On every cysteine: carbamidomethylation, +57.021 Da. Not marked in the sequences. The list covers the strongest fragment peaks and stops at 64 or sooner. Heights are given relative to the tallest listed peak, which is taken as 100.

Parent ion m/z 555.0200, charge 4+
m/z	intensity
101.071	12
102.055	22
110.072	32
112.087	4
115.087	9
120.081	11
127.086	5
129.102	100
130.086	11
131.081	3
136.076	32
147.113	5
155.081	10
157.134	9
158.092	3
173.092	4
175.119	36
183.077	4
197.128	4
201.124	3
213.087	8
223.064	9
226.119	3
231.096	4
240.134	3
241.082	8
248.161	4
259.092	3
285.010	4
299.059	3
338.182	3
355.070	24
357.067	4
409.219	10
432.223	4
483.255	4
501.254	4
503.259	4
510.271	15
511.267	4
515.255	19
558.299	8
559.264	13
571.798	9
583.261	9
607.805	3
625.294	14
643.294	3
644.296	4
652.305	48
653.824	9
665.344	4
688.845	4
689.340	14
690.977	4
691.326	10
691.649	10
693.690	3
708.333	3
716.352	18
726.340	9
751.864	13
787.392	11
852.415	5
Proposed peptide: KQEEEAAKWAREEEEAQR, 0.90
Modified residues: none; Formula: C92H145N29O35; Precursor mass error: +2.3 ppm; Order not shown by the fragments: K1-E4, A10-E14, E15-Q17
Peak identities: 101.071 imm. Q, 102.055 imm. E, 112.087 imm. R-NH3, 120.081 b_2-H2O 2+, 158.092 y_1-NH3, 175.119 y_1, 240.134 b_2-NH3, 503.259 y_4, 515.255 b_4, 559.264 y_9 2+, 643.294 y_10-H2O 2+, 644.296 b_5, 652.305 y_10 2+, 716.352 y_11 2+, 751.864 y_12 2+, 787.392 y_13 2+

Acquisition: The biological source of the sample is Homo sapiens. Recorded for this sample: material: primary fibroblasts; treatment: interleukin 1-beta; extract: cytoplasmic fraction; method: Q Exactive, data-dependent, label-free. Digestion enzyme: trypsin. Fragmentation type: HCD.